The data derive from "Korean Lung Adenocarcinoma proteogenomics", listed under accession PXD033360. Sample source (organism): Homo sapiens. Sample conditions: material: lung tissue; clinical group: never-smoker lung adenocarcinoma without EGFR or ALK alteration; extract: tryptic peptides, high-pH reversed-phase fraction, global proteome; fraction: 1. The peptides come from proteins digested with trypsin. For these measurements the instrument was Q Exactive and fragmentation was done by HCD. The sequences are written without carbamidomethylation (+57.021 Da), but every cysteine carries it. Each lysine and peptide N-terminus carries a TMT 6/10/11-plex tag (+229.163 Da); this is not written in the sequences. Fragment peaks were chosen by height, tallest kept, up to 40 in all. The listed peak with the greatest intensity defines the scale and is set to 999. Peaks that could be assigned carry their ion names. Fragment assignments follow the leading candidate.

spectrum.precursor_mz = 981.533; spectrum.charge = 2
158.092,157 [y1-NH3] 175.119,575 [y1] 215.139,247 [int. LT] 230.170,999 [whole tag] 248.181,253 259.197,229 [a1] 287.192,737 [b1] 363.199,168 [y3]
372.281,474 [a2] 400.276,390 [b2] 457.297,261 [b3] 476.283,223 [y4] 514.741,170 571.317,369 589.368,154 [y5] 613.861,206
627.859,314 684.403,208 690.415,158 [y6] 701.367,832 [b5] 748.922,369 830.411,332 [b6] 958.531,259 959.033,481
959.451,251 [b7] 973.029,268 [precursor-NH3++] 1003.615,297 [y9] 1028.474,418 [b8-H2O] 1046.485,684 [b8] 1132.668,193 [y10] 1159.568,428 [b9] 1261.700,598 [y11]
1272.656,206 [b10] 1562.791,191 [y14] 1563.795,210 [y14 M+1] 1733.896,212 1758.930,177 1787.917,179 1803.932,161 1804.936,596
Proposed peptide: GLGT[Formyl]DEESILTLLTSR
Posterior probability: 0.90
Competing matches: none in contention
Modified residues: formylation on T4 | Chemical formula: C81[13C]4H145N20[15N]O31 | Calculated monoisotopic mass: 1961.0520 Da | Bonds covered: 13 of 15 | Protein: Annexin A5 (ANXA5, P08758) | Protein positions: 30-45 | Neutral mass: 1961.051 Da